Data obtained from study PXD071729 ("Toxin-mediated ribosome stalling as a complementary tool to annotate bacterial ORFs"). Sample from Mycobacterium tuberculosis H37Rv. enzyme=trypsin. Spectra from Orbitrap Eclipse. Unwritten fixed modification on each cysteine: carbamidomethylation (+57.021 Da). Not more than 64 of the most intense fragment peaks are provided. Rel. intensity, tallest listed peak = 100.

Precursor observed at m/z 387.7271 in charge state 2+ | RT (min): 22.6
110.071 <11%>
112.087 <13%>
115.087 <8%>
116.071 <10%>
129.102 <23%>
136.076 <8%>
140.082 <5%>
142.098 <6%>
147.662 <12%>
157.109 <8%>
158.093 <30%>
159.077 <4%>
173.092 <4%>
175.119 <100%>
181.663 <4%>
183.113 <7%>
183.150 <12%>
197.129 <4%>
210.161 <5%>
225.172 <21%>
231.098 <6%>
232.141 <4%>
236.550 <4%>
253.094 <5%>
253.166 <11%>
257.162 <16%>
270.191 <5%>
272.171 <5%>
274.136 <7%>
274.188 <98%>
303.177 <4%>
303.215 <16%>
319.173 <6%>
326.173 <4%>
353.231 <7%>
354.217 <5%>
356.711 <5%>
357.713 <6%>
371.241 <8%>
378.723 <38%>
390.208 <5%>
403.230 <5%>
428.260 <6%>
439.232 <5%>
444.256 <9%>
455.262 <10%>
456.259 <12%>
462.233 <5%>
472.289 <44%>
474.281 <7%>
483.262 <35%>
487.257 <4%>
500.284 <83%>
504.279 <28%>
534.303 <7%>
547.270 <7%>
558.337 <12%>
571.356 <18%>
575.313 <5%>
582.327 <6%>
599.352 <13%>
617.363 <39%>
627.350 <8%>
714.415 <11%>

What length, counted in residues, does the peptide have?
The peptide is 7 residues long.

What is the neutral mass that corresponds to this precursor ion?
773.440 Da, found by subtracting 1.00728 from the m/z and multiplying the difference by 2.

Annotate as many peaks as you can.
mz,ion
175.119,y1 +R
575.313,y5
257.162,b3 +KAG
487.257,b5 +TE
157.109,y1-H2O
158.093,y1-NH3
270.191,y2-H2O
500.284,y4-H2O
183.113,b2-NH3
582.327,b6-H2O
378.723,precursor-H2O^2
112.087,imm(R-NH3)

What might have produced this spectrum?
* KAGTEIR [good]

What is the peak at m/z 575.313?
m/z 575.313 is assigned as y5, that is, the last 5 residues (GTEIR), charge 1+.

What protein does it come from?
Probable fatty acid synthase Fas (Fatty acid synthetase) (fas, P95029), residues 2584 to 2590.

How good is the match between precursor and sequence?
By calculation the m/z is 387.7271, which means an error of +0.1 ppm.